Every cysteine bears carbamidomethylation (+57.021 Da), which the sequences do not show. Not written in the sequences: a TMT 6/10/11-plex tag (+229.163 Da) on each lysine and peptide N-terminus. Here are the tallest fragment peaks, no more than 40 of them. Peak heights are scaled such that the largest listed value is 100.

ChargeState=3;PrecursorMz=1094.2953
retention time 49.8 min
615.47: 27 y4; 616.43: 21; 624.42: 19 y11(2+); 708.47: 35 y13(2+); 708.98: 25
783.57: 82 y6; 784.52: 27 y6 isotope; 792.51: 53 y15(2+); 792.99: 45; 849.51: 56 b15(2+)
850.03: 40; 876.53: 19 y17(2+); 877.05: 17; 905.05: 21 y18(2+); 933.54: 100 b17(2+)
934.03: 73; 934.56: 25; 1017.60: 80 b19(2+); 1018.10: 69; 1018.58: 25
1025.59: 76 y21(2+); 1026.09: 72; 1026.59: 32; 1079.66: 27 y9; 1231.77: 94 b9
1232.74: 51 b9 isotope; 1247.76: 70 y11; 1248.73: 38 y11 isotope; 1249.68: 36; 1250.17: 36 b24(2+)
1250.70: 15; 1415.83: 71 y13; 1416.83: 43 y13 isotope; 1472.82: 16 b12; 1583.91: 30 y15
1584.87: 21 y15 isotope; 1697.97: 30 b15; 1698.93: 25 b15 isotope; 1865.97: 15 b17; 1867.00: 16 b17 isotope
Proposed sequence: KAGPPPGPAPGSGPAPAPAPAPAQPAPAAK
How sure: 0.90
Molecular formula: C142[13C]12H245N36[15N]3O39; Theoretical neutral mass: 3279.8701 Da; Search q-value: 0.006; Measured neutral mass: 3279.864 Da; Specificity: one end was not made by the enzyme; Order taken from the database: K1-A9, P10-S12, P14-A15, P16-A17, P18-A19, P20-A21, P22-Q24, P25-A26, P27-K30

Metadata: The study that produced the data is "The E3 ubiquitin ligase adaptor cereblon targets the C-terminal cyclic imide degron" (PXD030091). The study covers Homo sapiens and Bos taurus. Sample details: material: eye lens; extract: tryptic peptides, high-pH reversed-phase fraction; fraction: 4. Digestion protease: trypsin. These are CID spectra acquired on Orbitrap Fusion Lumos. Fragment m/z values are accurate only to about 0.5.